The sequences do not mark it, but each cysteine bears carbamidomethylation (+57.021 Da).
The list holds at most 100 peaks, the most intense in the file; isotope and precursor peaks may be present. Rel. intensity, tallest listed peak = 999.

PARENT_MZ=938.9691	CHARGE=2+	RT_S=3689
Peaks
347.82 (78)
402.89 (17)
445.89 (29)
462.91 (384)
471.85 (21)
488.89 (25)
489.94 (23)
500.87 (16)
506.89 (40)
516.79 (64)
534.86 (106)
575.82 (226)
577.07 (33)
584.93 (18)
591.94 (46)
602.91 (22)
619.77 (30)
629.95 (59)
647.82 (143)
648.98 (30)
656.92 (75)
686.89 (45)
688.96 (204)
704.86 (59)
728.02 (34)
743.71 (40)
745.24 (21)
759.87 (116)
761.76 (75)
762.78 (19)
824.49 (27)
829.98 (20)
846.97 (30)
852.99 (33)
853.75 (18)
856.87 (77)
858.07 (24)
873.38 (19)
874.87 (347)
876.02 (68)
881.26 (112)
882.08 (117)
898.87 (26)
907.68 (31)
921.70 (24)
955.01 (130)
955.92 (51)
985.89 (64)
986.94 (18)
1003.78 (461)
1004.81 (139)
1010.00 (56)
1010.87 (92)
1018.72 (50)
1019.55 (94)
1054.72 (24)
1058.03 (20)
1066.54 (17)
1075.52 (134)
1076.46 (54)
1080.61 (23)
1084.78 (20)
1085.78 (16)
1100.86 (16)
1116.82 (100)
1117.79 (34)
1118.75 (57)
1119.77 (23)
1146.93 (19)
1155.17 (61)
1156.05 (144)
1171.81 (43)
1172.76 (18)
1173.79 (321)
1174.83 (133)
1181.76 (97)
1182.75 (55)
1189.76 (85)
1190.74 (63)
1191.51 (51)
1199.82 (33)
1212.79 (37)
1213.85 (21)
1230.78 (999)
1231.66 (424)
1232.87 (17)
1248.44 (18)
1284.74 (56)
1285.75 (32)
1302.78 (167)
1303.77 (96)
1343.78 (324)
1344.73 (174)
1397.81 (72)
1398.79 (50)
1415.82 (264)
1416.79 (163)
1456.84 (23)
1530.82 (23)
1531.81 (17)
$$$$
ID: AFDSLIGGIEDALIN(+0.98)GDR, probability 0.95
Modifications: deamidation on N15 | Calculated mass: 1875.9214 Da | Mass error: +1.2 ppm | Matched intensity: 54% | Bonds covered: 8 of 17 | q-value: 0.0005 | Source protein: Uncharacterized protein (CHLRE_06g285401v5, A0A2K3DPX1) | Residues: 62-79 | Measured neutral mass: 1875.924 Da
Identified fragments: 1230.78 y12, 1003.78 y9 or b10, 1231.66 y12 iso1, 874.87 y8 or b9, 1343.78 y13, 1173.79 y11, 1415.82 b14, 1344.73 y13 iso1, 1302.78 b13, 1416.79 b14 iso1, 647.82 b6, 1174.83 y11 iso1, 759.87 y7, 1116.82 y10, 1303.77 b13 iso1, 1189.76 b12, 761.76 b8, 1190.74 b12 iso1, 1118.75 b11, 1171.81 b12-H2O, 743.71 b8-H2O, 1212.79 y12-H2O, 1117.79 y10 iso1, 648.98 b6 iso1, 1119.77 b11 iso1, 762.78 b8 iso1, 1172.76 b12-H2O iso1

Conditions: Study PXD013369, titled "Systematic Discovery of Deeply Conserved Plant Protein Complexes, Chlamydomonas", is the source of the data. The sample was sourced from Chlamydomonas reinhardtii. Co-fractionation mass spectrometry (CF-MS) of Chlamydomonas reinhardtii native protein extracts, used to find conserved plant protein complexes. Whole-organism extract of strain UTEX 90 was separated by size exclusion and by ion exchange chromatography. An attempted nuclear extract of the cell-wall-less strain UTEX 2337 was separated by size exclusion. Each fraction was analysed by LC-MS/MS. Conditions of this sample: run type: fraction series; material: whole cells; fraction: 50. Proteolysis was carried out with trypsin. These are CID spectra. Expect fragment mass errors of up to 0.5 m/z.